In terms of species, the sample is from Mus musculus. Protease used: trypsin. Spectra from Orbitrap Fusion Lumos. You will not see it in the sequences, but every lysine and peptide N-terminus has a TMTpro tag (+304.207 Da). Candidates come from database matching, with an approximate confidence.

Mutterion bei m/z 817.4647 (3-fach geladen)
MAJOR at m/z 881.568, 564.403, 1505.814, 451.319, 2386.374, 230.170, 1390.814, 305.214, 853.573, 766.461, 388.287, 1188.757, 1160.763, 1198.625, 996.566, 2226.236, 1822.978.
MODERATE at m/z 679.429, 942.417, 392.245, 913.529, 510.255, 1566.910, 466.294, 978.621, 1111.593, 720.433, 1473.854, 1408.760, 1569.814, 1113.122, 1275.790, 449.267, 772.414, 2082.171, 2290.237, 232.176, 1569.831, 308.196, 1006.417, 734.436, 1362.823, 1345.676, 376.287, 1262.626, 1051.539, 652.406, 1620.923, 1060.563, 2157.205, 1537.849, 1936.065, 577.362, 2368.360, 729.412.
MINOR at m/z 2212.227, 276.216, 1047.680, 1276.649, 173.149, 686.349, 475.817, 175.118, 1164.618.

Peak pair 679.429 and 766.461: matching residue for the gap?
Taking the difference yields 87.032, in agreement with serine (S), residue mass 87.032.

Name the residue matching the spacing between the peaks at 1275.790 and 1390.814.
They sit 115.024 apart, and that matches aspartate (D) (residue mass 115.027).

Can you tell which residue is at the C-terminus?
Lysine [K].

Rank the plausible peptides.
SGKPPISDM(ox)FSDLK
Posterior probability: 0.99

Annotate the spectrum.
305.214	intact tag
308.196	internal PPI
392.245	b1
449.267	b2
451.319	y1
510.255	internal PPISD
564.403	y2
679.429	y3
766.461	y4
853.573	a3
881.568	b3
913.529	y5
978.621	b4
996.566	y6-CH4SO
1060.563	y6
1111.593	y7-CH4SO
1160.763	a6
1188.757	b6
1198.625	y8-CH4SO
1262.626	y8
1275.790	b7
1362.823	a8
1390.814	b8
1408.760	y10-CH4SO
1473.854	b9-CH4SO
1505.814	y11-CH4SO
1537.849	b9
1569.814	y11
1620.923	b10-CH4SO
1822.978	b12-CH4SO
1936.065	b13-CH4SO

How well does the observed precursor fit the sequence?
Calculation gives m/z 817.4642, hence an error of +0.6 ppm.

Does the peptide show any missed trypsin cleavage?
There are none.